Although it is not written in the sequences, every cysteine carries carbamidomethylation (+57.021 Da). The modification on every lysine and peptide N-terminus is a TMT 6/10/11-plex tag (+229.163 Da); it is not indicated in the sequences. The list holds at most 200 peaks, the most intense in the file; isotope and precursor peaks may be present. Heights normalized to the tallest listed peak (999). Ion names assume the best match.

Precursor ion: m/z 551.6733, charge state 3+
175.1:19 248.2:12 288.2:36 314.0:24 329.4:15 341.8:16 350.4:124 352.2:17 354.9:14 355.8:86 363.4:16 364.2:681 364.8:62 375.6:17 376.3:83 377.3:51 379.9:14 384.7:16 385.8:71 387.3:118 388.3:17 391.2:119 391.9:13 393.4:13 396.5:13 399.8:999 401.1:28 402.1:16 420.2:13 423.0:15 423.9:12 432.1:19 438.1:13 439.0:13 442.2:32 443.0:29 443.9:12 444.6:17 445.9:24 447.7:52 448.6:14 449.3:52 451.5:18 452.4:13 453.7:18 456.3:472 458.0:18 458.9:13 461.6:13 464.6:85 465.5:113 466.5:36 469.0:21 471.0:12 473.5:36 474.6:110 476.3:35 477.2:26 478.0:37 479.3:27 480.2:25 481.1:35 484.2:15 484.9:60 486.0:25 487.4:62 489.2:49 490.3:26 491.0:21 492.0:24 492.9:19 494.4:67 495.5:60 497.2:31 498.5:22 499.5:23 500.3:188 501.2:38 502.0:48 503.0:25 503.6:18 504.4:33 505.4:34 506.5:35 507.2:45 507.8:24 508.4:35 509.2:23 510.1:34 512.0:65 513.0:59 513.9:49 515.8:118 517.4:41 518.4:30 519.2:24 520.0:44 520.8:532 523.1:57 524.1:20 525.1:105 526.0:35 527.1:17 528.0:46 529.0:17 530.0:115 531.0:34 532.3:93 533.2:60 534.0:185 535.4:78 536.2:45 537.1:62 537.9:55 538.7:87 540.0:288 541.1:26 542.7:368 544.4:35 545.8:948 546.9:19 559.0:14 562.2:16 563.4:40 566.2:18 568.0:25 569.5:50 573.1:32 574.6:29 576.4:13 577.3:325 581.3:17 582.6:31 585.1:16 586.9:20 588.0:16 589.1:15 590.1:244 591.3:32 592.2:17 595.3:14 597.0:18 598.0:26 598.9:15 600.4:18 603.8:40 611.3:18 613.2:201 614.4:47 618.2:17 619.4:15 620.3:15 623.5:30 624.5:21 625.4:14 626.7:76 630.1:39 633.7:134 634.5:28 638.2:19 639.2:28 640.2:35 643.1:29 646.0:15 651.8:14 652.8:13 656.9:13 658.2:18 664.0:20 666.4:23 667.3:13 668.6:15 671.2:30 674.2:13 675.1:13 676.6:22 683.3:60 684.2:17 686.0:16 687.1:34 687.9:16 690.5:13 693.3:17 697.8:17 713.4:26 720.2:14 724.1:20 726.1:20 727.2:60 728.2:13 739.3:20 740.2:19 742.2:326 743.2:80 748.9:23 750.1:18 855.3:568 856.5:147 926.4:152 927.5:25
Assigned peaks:
500.3: y4+
613.2: y5+ +L
742.2: y6+ +E
855.3: y7+ +L
926.4: y8+ +A
532.3: y9++ +H
590.1: b3+ +FVN
727.2: b4+ +H
364.2: b4++
399.8: b5++ +A
456.3: b6++ +L
520.8: b7++ +E
577.3: b8++ +L
633.7: b9++ +L
387.3: y3+ or y10-H2O+++
545.8: prec-H2O+++
501.2: y4+ isotope
591.3: b3+ isotope
614.4: y5+ isotope
728.2: b4+ isotope
743.2: y6+ isotope
856.5: y7+ isotope
927.5: y8+ isotope
Peptide candidates:
1. FVNHALELLVIR	high
Mods: only the fixed ones
Error: +0.3 ppm
Backbone bonds with an ion: 7 of 11
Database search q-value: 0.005
Taxon: Mus musculus
Neutral mass: 1651.998 Da
Termini: one end was not made by the enzyme
Order not fixed by the main ion series: F1-N3, V10-R12

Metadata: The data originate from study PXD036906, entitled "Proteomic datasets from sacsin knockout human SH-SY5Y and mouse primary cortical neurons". organism=Mus musculus. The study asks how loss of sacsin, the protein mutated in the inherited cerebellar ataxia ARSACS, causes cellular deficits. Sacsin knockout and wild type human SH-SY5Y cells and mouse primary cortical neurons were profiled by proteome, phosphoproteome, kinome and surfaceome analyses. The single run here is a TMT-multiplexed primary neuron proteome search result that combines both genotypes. Protein digestion was performed with trypsin. Ion dissociation was performed by CID. Expect fragment mass errors of up to 0.5 m/z.